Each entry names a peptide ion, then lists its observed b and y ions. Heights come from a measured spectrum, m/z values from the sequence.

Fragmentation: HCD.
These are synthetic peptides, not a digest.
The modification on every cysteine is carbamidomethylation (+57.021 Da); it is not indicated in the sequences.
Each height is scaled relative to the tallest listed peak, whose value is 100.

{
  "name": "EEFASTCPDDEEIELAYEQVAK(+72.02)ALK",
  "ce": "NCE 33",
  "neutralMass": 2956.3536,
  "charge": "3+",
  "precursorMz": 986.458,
  "ions": [[1547.8679, 7, "y13"], [1434.7838, 28, "y12"], [1305.7413, 30, "y11"], [1192.6572, 80, "y10"], [1121.6201, 100, "y9"], [958.5568, 76, "y8"], [829.5142, 49, "y7"], [701.4556, 45, "y6"], [665.2777, 9, "b6"], [602.3872, 71, "y5"], [564.2300, 8, "b5"], [531.3501, 83, "y4"], [477.1980, 16, "b4"], [406.1609, 24, "b3"], [331.2340, 60, "y3"], [260.1969, 31, "y2"], [259.0925, 63, "b2"], [147.1128, 57, "y1"]]
}

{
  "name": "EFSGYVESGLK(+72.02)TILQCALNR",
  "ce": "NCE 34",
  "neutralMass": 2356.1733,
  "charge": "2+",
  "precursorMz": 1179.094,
  "ions": [[1458.8097, 24, "y12"], [812.3461, 19, "b7"], [683.3035, 18, "b6"], [584.2351, 18, "b5"], [473.2831, 49, "y4"], [402.2459, 33, "y3"], [289.1619, 55, "y2"], [277.1183, 19, "b2"], [175.1190, 100, "y1"]]
}

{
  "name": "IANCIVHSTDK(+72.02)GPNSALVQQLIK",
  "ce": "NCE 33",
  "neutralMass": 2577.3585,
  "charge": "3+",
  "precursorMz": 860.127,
  "ions": [[1368.6576, 61, "b12"], [1267.7368, 40, "y12"], [1210.7155, 42, "y11"], [1113.6626, 28, "y10"], [999.6197, 78, "y9"], [912.5877, 57, "y8"], [841.5505, 100, "y7"], [728.4665, 80, "y6"], [629.3981, 76, "y5"], [501.3395, 38, "y4"], [373.2809, 19, "y3"], [299.1714, 22, "b3"], [260.1969, 29, "y2"], [185.1284, 46, "b2"], [147.1128, 88, "y1"]]
}

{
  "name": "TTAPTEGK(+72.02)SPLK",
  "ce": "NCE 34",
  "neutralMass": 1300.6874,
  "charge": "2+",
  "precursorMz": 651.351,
  "ions": [[1099.5994, 22, "y10"], [1028.5623, 94, "y9"], [931.5095, 85, "y8"], [830.4618, 34, "y7"], [701.4192, 50, "y6"], [550.3033, 22, "y10^2"], [514.7848, 61, "y9^2"], [444.2816, 35, "y4"], [371.1925, 31, "b4"], [357.2496, 14, "y3"], [260.1969, 12, "y2"], [203.1026, 21, "b2"], [147.1128, 100, "y1"]]
}

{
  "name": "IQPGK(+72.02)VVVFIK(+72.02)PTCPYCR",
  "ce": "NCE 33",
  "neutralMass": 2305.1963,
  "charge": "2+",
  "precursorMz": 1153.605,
  "ions": [[1153.6980, 100, "b10"], [1040.6139, 6, "b9"], [794.4771, 13, "b7"], [695.4086, 18, "b6"], [677.4106, 5, "b11^2"], [596.3402, 14, "b5"], [242.1499, 33, "b2"], [175.1190, 17, "y1"]]
}

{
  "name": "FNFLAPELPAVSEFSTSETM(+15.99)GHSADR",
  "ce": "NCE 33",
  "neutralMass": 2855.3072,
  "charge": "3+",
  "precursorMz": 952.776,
  "ions": [[1924.8341, 3, "y18"], [1657.6759, 5, "y15"], [1441.6012, 4, "y13"], [1294.5328, 6, "y12"], [1207.5007, 5, "y11"], [1106.4531, 4, "y10"], [1019.4628, 2, "y19^2"], [962.9207, 7, "y18^2"], [890.3785, 5, "y8"], [642.2954, 9, "y6"], [593.3082, 5, "b5"], [585.2739, 2, "y5"], [522.2711, 4, "b4"], [448.2150, 10, "y4"], [409.1870, 45, "b3"], [361.1830, 4, "y3"], [290.1459, 3, "y2"], [262.1186, 100, "b2"], [175.1190, 11, "y1"]]
}

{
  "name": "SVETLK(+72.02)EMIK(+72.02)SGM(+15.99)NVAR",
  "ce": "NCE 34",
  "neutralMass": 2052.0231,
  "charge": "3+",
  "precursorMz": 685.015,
  "ions": [[1523.7556, 3, "y12"], [1323.6395, 18, "y11"], [1194.5969, 16, "y10"], [1103.5653, 3, "b9"], [1063.5564, 18, "y9"], [990.4812, 7, "b8"], [950.4724, 57, "y8"], [869.4473, 2, "y14^2"], [859.4407, 18, "b7"], [762.3815, 1, "y12^2"], [750.3563, 100, "y7"], [730.3981, 10, "b6"], [663.3243, 37, "y6"], [662.3234, 1, "y11^2"], [606.3028, 8, "y5"], [597.8021, 1, "y10^2"], [532.2819, 4, "y9^2"], [530.2820, 9, "b5"], [475.7398, 12, "y8^2"], [459.2674, 24, "y4"], [430.2240, 2, "b7^2"], [417.1980, 15, "b4"], [375.6818, 4, "y7^2"], [365.7027, 2, "b6^2"], [345.2245, 9, "y3"], [332.1658, 2, "y6^2"], [316.1503, 15, "b3"], [303.6550, 1, "y5^2"], [246.1561, 32, "y2"], [230.1373, 1, "y4^2"], [187.1077, 55, "b2"], [175.1190, 33, "y1"]]
}

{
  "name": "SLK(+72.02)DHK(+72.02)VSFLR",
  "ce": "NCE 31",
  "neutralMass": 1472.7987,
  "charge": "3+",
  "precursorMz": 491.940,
  "ions": [[1073.5739, 2, "y8"], [1039.5419, 1, "b8"], [958.5469, 3, "y7"], [853.4414, 3, "b6"], [821.4880, 10, "y6"], [693.8906, 5, "y10^2"], [653.3253, 13, "b5"], [650.3508, 2, "b10^2"], [637.3486, 100, "y9^2"], [621.3719, 28, "y5"], [537.2905, 15, "y8^2"], [522.3035, 24, "y4"], [516.2664, 2, "b4"], [479.7771, 17, "y7^2"], [435.2714, 12, "y3"], [427.2243, 3, "b6^2"], [401.2395, 7, "b3"], [327.1663, 4, "b5^2"], [311.1896, 3, "y5^2"], [288.2030, 6, "y2"], [201.1234, 15, "b2"], [175.1190, 50, "y1"]]
}

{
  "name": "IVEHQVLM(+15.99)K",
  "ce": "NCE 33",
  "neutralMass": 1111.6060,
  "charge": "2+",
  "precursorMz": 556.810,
  "ions": [[706.3882, 46, "b6"], [634.3593, 40, "y5"], [607.3198, 43, "b5"], [506.3007, 45, "y4"], [500.2682, 58, "y8^2"], [386.2127, 51, "y6^2"], [294.1482, 45, "y2"], [213.1598, 100, "b2"]]
}

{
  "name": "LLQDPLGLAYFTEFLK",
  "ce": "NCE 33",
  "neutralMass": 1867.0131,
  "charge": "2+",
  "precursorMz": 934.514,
  "ions": [[1513.7937, 22, "y13"], [1398.7667, 100, "y12"], [1301.7140, 18, "y11"], [1188.6299, 81, "y10"], [1131.6085, 21, "y9"], [1018.5244, 75, "y8"], [947.4873, 50, "y7"], [921.5404, 6, "b9"], [850.5033, 4, "b8"], [784.4240, 38, "y6"], [737.4192, 11, "b7"], [699.8870, 10, "y12^2"], [680.3978, 5, "b6"], [637.3555, 43, "y5"], [567.3137, 20, "b5"], [536.3079, 20, "y4"], [470.2609, 24, "b4"], [407.2653, 31, "y3"], [355.2340, 21, "b3"], [260.1969, 52, "y2"], [227.1754, 68, "b2"], [147.1128, 58, "y1"]]
}

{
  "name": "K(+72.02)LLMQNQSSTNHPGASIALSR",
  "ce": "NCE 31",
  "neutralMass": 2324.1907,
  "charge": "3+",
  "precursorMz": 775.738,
  "ions": [[1454.7057, 1, "b12"], [1397.7131, 7, "y14"], [1317.6467, 1, "b11"], [1310.6812, 6, "y13"], [1223.6492, 3, "y12"], [1122.6014, 5, "y11"], [1063.0446, 6, "y20^2"], [1015.5241, 3, "b8"], [1008.5585, 11, "y10"], [1006.5026, 70, "y19^2"], [975.9887, 1, "b18^2"], [949.9605, 63, "y18^2"], [940.4702, 1, "b17^2"], [884.4402, 29, "y17^2"], [883.9282, 1, "b16^2"], [871.4996, 100, "y9"], [840.4121, 2, "b15^2"], [820.4109, 45, "y16^2"], [800.4335, 2, "b6"], [774.4468, 11, "y8"], [763.3895, 11, "y15^2"], [727.8564, 1, "b12^2"], [717.4254, 2, "y7"], [699.3602, 19, "y14^2"], [686.3906, 2, "b5"], [659.3270, 1, "b11^2"], [655.8442, 7, "y13^2"], [646.3882, 6, "y6"], [612.3282, 5, "y12^2"], [602.3055, 1, "b10^2"], [561.8044, 1, "y11^2"], [559.3562, 5, "y5"], [558.3320, 4, "b4"], [508.2657, 1, "b8^2"], [504.7829, 8, "y10^2"], [464.7497, 1, "b7^2"], [446.2722, 9, "y4"], [436.2534, 10, "y9^2"], [427.2915, 73, "b3"], [375.2350, 5, "y3"], [314.2074, 86, "b2"], [262.1510, 9, "y2"], [175.1190, 12, "y1"]]
}

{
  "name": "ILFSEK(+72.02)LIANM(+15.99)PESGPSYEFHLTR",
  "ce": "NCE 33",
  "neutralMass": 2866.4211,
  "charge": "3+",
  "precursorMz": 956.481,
  "ions": [[1519.7175, 71, "y13"], [1296.6382, 18, "b22^2"], [1293.6222, 53, "y11"], [1206.5902, 49, "y10"], [1149.5687, 52, "y9"], [1052.5160, 21, "y8"], [903.5186, 19, "b7"], [802.4206, 27, "y6"], [790.4345, 33, "b6"], [760.3624, 18, "y13^2"], [673.3780, 40, "y5"], [575.2880, 16, "y9^2"], [526.3096, 35, "y4"], [389.2507, 39, "y3"], [374.2438, 14, "b3"], [276.1666, 57, "y2"], [227.1754, 100, "b2"], [175.1190, 93, "y1"]]
}

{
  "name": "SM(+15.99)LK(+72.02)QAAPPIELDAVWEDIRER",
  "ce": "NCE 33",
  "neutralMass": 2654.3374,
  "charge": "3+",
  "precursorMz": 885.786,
  "ions": [[1211.1422, 10, "y20^2"], [1176.5989, 7, "b20^2"], [1173.6011, 11, "y9"], [1154.6002, 17, "y19^2"], [1054.5422, 21, "y18^2"], [1003.4955, 8, "y7"], [990.5129, 42, "y17^2"], [954.9943, 43, "y16^2"], [919.9715, 74, "b16^2"], [919.4758, 100, "y15^2"], [870.9494, 8, "y14^2"], [765.8810, 5, "y12^2"], [701.3597, 5, "y11^2"], [587.3042, 10, "y9^2"], [573.3467, 12, "y4"], [548.2748, 6, "b4"], [348.1588, 15, "b3"], [235.0747, 33, "b2"], [175.1190, 27, "y1"]]
}

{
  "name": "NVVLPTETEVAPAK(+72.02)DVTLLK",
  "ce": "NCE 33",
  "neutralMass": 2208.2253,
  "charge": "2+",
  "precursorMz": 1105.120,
  "ions": [[1783.9688, 10, "y16"], [1456.8257, 8, "y13"], [1226.7355, 7, "y11"], [1127.6670, 17, "y10"], [1082.5729, 10, "b10"], [1056.6299, 39, "y9"], [854.4618, 7, "b8"], [573.3970, 7, "y5"], [474.3286, 7, "y4"], [426.2711, 9, "b4"], [313.1870, 100, "b3"], [260.1969, 7, "y2"], [214.1186, 97, "b2"], [147.1128, 7, "y1"]]
}